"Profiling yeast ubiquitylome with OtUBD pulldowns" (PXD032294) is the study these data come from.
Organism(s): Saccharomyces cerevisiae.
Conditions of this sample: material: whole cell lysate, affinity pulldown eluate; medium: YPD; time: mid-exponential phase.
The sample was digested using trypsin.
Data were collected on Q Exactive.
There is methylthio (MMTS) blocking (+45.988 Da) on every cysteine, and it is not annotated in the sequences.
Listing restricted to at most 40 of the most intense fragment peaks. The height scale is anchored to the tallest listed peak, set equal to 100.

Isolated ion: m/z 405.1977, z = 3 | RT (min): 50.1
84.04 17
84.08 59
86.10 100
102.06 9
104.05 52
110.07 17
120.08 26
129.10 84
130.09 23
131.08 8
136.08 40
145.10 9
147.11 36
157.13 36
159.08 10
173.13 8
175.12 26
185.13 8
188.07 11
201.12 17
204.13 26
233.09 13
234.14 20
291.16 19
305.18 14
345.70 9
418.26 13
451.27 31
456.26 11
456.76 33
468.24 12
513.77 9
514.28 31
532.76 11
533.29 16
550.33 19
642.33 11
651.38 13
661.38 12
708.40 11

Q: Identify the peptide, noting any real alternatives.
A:
1. MEEYKDLASK (high)

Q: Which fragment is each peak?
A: 147.11 [y_1]; 234.14 [y_2]; 305.18 [y_3]; 418.26 [y_4]; 533.29 [y_5]; 661.38 [y_6]; 129.10 [y_1-H2O]; 130.09 [y_1-NH3]; 201.12 [y_4-NH3++]; 468.24 [y_8-H2O++]; 532.76 [y_9-H2O++]; 233.09 [a_2]; 131.08 [int(AS-CO)]; 157.13 [int(LA-CO)]; 159.08 [int(AS)]; 185.13 [int(LA)]; 84.04 [immonium E-H2O]; 84.08 [immonium K-NH3]; 86.10 [immonium L/I]; 102.06 [immonium E]; 104.05 [immonium M]; 136.08 [immonium Y]